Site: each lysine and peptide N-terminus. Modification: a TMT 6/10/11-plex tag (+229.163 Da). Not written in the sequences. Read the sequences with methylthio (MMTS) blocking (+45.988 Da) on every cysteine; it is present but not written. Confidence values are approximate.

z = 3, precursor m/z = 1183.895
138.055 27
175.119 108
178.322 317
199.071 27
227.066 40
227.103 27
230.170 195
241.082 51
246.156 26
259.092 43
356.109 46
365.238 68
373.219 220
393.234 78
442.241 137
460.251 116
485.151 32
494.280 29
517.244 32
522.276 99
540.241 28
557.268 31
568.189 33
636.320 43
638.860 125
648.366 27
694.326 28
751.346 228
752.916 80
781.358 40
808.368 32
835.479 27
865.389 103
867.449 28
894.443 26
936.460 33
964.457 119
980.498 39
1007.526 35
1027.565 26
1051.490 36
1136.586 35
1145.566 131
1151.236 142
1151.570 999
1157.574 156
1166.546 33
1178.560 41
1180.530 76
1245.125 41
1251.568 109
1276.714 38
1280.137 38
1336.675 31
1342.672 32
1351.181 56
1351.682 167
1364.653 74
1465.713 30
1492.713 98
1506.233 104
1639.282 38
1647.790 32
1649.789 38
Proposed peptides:
1. YENDGGVSEAIQPENDIDRILLSHDS[+79.9663]PTR | 98%
Mods: phosphorylation on S26 | Molecular formula: C144[13C]4H235N41[15N]O57P | Explained intensity: 53% | Bonds covered: 15 of 28 | Protein's organism: Mus musculus | Residues the ladder does not order: P13-R19, I20-S26, P27-T28
Marked peaks:
138.055 27 ?
175.119 108 y1
178.322 317 ?
199.071 27 ?
227.066 40 ?
227.103 27 int PE
230.170 195 cleaved tag
241.082 51 ?
246.156 26 ?
259.092 43 ?
356.109 46 ?
365.238 68 a1
373.219 220 y3
393.234 78 b1
442.241 137 y4-H3PO4
460.251 116 ?
485.151 32 ?
494.280 29 a2
517.244 32 ?
522.276 99 b2
540.241 28 ?
557.268 31 y5-H3PO4
568.189 33 ?
636.320 43 b3
638.860 125 y11-H3PO4++
648.366 27 ?
694.326 28 y6-H3PO4
751.346 228 b4
752.916 80 y13-H3PO4++
781.358 40 y7-H3PO4
808.368 32 b5
835.479 27 ?
865.389 103 b6
867.449 28 y15-H3PO4++
894.443 26 y8-H3PO4
936.460 33 a7
964.457 119 b7
980.498 39 y17-H3PO4++
1007.526 35 y9-H3PO4
1027.565 26 ?
1051.490 36 b8
1136.586 35 y20-H3PO4++
1145.566 131 ?
1151.236 142 parent-H3PO4+++
1151.570 999 ?
1157.574 156 ?
1166.546 33 b19++
1178.560 41 ?
1180.530 76 b9
1245.125 41 ?
1251.568 109 b10
1276.714 38 y11-H3PO4
1280.137 38 ?
1336.675 31 ?
1342.672 32 ?
1351.181 56 y25-H3PO4++
1351.682 167 y25-H3PO4++ isotope
1364.653 74 b11
1465.713 30 y27-H3PO4++
1492.713 98 b12
1506.233 104 ?
1639.282 38 b28-H3PO4++
1647.790 32 ?
1649.789 38 ?

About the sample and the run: The origin of the sample is Mus musculus. Recorded for this sample: strain: C57BL/6J; material: quadriceps muscle; extract: TiO2 phosphopeptide enrichment (acetyl-lysine flow-through); sex: female; mixed groups: young, aged, aged + Corylin, pooled reference. Enzyme used for proteolysis: trypsin. The mass spectrometer was Orbitrap Fusion Lumos.